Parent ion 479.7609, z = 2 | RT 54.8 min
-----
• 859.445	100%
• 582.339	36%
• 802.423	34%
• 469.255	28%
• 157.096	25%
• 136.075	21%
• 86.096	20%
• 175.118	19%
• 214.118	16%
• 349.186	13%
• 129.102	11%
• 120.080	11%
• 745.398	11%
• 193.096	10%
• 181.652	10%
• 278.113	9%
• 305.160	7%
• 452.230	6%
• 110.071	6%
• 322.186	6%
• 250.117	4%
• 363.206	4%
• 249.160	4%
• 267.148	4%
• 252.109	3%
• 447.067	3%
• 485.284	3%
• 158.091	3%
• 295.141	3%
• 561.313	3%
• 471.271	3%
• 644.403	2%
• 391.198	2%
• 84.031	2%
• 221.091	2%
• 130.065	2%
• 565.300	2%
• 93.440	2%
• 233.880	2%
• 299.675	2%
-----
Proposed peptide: VGGYIFFR 99%
Calculated monoisotopic mass: 957.5072 Da | Error: +0.0 ppm | Explained intensity: 85% | Bond coverage: 7 of 7 | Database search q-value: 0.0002 | Order taken from the database: none
Annotated peaks:
mz,ion
86.096,immonium L/I
120.080,immonium F
129.102,a2
136.075,immonium Y
157.096,b2
158.091,y1-NH3
175.118,y1
193.096,GY-CO internal
214.118,b3
221.091,GY internal
267.148,FF-CO internal
278.113,GGY internal
295.141,FF internal
305.160,y2-NH3
322.186,y2
391.198,GGYI internal
452.230,y3-NH3
469.255,y3
582.339,y4
745.398,y5
802.423,y6
859.445,y7

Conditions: Sample from Arabidopsis thaliana. Sample conditions: material: seedlings; time: 1 week old; genotype: wild type; treatment: GFP-Trap pull-down; extract: GFP-Trap immunoprecipitate, on-bead digest. Protease: trypsin. The instrument in this experiment was Orbitrap Eclipse; ions were fragmented by HCD.